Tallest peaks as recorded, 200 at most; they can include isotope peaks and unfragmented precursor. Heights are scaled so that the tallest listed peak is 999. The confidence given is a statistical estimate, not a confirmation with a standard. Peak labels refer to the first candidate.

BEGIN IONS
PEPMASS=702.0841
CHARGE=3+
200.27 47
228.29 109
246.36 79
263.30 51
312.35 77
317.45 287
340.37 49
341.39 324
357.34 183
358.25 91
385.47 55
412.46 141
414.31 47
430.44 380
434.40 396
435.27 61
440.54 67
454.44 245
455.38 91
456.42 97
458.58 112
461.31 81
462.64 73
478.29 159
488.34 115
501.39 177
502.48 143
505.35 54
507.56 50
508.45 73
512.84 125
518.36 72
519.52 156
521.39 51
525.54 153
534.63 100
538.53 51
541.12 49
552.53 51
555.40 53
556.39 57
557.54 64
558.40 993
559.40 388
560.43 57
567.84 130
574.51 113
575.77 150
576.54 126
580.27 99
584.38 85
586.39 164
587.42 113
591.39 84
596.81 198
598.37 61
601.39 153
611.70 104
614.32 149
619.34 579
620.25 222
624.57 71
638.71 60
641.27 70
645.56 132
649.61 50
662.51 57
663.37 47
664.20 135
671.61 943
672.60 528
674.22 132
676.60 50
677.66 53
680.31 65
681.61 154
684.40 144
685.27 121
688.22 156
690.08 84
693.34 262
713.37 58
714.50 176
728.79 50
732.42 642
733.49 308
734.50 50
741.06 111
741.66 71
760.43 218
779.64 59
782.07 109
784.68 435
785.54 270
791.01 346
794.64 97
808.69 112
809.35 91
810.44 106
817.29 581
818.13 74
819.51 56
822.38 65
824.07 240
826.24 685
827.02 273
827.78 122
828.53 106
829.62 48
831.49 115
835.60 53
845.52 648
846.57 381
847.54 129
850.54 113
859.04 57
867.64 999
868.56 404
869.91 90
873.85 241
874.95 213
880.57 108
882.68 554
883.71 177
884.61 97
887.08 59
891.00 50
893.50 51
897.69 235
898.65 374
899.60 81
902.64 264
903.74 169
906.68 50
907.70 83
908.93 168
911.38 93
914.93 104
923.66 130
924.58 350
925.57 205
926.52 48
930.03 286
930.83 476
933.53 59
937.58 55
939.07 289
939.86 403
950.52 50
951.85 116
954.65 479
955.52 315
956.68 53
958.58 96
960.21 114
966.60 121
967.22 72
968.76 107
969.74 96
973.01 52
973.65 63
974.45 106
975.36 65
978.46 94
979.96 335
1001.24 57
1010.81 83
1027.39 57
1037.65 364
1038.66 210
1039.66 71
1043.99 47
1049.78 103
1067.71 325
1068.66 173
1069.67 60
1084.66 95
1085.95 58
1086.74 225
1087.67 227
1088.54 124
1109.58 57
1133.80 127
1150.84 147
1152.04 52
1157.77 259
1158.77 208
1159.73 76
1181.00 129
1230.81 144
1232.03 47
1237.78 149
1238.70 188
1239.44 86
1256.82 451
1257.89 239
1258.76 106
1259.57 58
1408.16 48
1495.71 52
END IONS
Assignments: 357.34 y_3 +PIK | 586.39 y_5 +QT | 867.64 y_8 +PAL | 434.40 y_8++ | 954.65 y_9 +S | 1067.71 y_10 +L | 534.63 y_10++ | 741.06 y_14++ | 826.24 y_16++ +AV | 882.68 y_17++ +L | 939.07 y_18++ +L | 228.29 b_2 +NI | 341.39 b_3 +L | 454.44 b_4 +L | 624.57 b_6 +AV | 924.58 b_9 +DNA | 1037.65 b_10 +I | 519.52 b_10++ | 1150.84 b_11 +L | 1237.78 b_12 +S | 619.34 b_12++ | 824.07 b_16++ | 979.96 b_19++ +TPI | 835.60 b_8-H2O | 200.27 a_2 | 525.54 b_5 or y_10-H2O++ | 455.38 b_4 iso1 | 868.56 y_8 iso1 | 925.57 b_9 iso1 | 955.52 y_9 iso1 | 1038.66 b_10 iso1 | 1068.66 y_10 iso1
Possible peptides: {"NILLAVDNAILSPALQTPIK": "99%"}
Formula: C96H166N24O28 | Calculated monoisotopic mass: 2103.2303 Da | Mass error: +0.1 ppm | Explained intensity: 27% | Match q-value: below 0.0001 | Precursor neutral mass: 2103.230 Da | Order not shown by the fragments: N1-I2, A5-V6, D7-A9, P13-L15, P18-I19

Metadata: The study covers Bathymodiolus thermophilus and Bathymodiolus azoricus. Sample conditions: material: gill tissue. The digest was prepared with trypsin. Low-resolution MS/MS; allow 0.5 m/z on fragment masses.